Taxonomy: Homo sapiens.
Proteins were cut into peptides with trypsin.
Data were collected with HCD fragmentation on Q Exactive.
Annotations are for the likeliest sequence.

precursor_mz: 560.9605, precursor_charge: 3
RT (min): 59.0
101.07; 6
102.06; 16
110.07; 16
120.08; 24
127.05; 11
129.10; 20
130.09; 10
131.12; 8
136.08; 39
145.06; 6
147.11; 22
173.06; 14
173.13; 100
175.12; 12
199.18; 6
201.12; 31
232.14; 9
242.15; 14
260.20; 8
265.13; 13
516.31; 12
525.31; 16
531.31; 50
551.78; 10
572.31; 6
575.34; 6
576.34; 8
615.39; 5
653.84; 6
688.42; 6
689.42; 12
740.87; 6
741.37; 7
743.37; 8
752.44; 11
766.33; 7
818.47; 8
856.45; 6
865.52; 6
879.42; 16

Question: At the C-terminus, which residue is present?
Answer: Lysine, i.e. K.

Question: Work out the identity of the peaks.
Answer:
* 101.07 = Q immonium
* 110.07 = H immonium
* 129.10 = y1-H2O
* 130.09 = y1-NH3
* 136.08 = Y immonium
* 147.11 = y1
* 173.13 = a2
* 201.12 = b2
* 242.15 = internal QL
* 260.20 = y2
* 516.31 = y5
* 572.31 = y10²⁺
* 653.84 = y11²⁺
* 740.87 = y13²⁺
* 741.37 = y13²⁺ 13C
* 752.44 = y7
* 865.52 = y8

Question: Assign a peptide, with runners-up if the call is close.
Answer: SLSSYN[Deamidated]YIHVGAQLK, probability 0.95